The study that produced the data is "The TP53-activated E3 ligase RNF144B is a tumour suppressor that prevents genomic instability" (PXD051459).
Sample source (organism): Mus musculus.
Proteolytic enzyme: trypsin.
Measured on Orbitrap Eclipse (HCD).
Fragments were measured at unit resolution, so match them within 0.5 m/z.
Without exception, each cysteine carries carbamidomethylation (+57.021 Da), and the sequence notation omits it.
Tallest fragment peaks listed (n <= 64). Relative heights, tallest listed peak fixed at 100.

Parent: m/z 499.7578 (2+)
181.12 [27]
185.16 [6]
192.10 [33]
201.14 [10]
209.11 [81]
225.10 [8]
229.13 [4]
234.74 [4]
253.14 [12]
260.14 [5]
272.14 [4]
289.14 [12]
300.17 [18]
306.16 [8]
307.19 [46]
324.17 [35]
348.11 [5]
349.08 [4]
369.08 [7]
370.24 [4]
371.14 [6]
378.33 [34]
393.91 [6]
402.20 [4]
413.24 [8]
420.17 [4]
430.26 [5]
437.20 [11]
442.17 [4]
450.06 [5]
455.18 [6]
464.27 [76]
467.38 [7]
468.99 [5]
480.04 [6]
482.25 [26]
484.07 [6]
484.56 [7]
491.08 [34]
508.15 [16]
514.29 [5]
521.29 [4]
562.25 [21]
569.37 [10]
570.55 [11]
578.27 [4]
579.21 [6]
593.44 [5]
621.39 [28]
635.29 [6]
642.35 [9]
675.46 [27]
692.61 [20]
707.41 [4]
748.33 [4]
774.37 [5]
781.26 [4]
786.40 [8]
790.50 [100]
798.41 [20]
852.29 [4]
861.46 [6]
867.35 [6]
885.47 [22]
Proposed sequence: AHDLALACK
Conf.: firm, 99%
Mods: only the fixed ones
Elemental formula: C42H71N13O13S
Monoisotopic mass: 997.5015 Da
Matched intensity: 61%
Organism: Mus musculus
Ions assigned: 790.50 (y7) | 209.11 (b2) | 464.27 (y8²⁺) | 307.19 (y2) | 324.17 (b3) | 378.33 (y3) | 491.08 (parent-H2O²⁺) | 621.39 (b6) | 675.46 (y6) | 181.12 (a2) | 562.25 (y5) | 692.61 (b7) | 508.15 (b5) | 289.14 (y2-H2O) | 437.20 (b4) | 306.16 (b3-H2O)